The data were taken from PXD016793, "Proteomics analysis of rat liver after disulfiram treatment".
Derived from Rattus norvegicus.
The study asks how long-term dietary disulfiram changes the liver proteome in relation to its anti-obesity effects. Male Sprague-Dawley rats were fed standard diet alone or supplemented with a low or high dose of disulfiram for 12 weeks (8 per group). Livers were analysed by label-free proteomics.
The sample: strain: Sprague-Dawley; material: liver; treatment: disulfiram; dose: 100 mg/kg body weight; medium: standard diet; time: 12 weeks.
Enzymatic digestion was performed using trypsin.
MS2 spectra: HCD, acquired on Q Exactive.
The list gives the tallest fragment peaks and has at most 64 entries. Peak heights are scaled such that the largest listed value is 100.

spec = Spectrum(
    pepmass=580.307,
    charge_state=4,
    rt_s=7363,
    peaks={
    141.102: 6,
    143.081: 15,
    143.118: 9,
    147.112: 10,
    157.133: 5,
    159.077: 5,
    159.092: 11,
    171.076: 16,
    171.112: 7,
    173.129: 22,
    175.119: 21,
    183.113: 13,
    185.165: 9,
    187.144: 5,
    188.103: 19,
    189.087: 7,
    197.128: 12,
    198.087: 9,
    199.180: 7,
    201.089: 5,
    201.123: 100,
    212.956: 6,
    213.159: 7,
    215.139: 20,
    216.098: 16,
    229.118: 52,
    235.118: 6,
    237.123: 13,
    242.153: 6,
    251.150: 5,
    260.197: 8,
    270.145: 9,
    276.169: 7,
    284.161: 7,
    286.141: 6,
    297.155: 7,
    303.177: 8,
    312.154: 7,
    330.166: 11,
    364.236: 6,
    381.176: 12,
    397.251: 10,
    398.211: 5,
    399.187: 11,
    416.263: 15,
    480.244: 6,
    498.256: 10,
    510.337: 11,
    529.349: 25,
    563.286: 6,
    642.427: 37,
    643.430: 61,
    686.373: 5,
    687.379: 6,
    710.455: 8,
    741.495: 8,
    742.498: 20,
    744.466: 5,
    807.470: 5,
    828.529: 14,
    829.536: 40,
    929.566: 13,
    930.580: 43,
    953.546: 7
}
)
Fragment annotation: y1 = 147.112, a2 = 188.103, b2-H2O = 198.087, b2 = 216.098, y2 = 260.197, b3-H2O = 297.155, y3 = 397.251, y4 = 510.337, y6 = 710.455, y7-NH3 = 807.470, y8 = 953.546
Plausible peptides:
1. NTVEIFKFQEEENSLLHLK	0.90
Modifications: none | Molecular formula: C105H164N26O33 | Monoisotopic mass: 2317.1954 Da | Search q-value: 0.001 | Order not fixed by the main ion series: N1-T2, V3-E11, E12-N13, S14-L15
Likely co-fragmented peptide: DLTSVLILQR (2+), giving y1 = 175.119, b2 = 229.118, y2 = 303.177, b3 = 330.166, y3 = 416.263, y4 = 529.349, y5 = 642.427, y6 = 741.495, y7 = 828.529